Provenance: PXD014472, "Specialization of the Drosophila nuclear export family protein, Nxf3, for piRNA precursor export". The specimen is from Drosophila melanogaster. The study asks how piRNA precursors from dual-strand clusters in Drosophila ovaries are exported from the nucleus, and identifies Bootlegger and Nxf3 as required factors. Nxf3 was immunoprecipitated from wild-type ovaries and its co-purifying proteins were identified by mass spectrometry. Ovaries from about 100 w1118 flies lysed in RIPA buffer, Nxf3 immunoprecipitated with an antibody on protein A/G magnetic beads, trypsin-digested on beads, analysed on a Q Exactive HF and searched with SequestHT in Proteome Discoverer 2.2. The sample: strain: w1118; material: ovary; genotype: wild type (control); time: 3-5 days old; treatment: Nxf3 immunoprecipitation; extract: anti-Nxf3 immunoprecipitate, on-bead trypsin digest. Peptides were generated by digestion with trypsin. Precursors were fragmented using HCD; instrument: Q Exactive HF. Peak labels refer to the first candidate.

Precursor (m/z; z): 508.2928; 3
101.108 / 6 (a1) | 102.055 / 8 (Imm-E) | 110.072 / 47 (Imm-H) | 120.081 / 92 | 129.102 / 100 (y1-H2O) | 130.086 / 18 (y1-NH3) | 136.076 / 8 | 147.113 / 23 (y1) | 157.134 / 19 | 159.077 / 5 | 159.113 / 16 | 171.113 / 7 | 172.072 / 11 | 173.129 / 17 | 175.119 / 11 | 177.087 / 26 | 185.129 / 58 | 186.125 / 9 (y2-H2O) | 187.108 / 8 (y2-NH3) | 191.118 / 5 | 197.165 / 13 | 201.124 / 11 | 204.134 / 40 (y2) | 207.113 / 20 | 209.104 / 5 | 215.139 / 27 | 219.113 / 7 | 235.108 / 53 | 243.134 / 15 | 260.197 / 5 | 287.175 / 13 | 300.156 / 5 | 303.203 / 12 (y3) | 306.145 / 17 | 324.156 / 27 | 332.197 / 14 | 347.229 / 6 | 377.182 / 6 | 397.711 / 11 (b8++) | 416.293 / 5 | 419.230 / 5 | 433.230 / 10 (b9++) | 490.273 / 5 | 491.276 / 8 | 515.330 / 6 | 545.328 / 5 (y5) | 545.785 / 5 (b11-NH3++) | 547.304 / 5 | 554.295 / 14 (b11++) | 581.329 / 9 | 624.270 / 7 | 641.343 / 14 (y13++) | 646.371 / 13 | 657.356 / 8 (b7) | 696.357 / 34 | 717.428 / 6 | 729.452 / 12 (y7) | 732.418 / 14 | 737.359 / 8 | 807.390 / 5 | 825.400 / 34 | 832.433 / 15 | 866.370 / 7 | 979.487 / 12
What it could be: {"KIGSAEAHAIELVGK": "firm"}
Explained intensity: 33%; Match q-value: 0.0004; Source protein: Flotillin-2 (Flo2, O61492); Protein's organism: Drosophila melanogaster; Neutral mass: 1521.857 Da; Residues the ladder does not order: K1-I2, G3-A7